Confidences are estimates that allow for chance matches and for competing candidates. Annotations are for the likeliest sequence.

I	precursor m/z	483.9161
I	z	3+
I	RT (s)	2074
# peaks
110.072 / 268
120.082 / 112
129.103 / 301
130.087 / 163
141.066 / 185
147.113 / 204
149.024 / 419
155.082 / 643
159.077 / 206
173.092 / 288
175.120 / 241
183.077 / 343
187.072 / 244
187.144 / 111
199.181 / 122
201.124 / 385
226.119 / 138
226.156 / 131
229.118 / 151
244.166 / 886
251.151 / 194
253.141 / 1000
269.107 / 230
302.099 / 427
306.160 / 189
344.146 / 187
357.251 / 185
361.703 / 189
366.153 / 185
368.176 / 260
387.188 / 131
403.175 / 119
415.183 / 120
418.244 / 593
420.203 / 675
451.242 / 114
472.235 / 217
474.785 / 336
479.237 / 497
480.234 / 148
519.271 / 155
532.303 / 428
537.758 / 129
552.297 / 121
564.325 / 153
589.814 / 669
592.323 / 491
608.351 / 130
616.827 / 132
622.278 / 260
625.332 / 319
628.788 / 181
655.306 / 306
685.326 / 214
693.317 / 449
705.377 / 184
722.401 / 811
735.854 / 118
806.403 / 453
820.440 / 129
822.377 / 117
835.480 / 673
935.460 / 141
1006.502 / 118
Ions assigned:
244.166  y2
722.401  y6
835.480  y7
589.814  y10²⁺
418.244  y7²⁺
479.237  int INNH
532.303  y9²⁺
302.099  int ADD
183.077  b2-H2O
474.785  y8²⁺
625.332  y11²⁺
129.103  y1-H2O
173.092  a2
110.072  H immonium
147.113  y1
361.703  y6²⁺
344.146  int DDI
366.153  int NNH
357.251  y3
130.087  y1-NH3
226.156  y2-H2O
608.351  y5
415.183  int ADDI
Leading candidate: EAADDIINNHLPK
How sure: secure
Calculated mass: 1448.7260 Da
Intensity explained: 45%
Bond coverage: 10 of 12
From protein: Probable imidazolonepropionase (AMDHD1, Q96NU7)
Neutral mass: 1448.726 Da

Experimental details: In terms of species, the sample is from Homo sapiens. Fragmentation technique: HCD.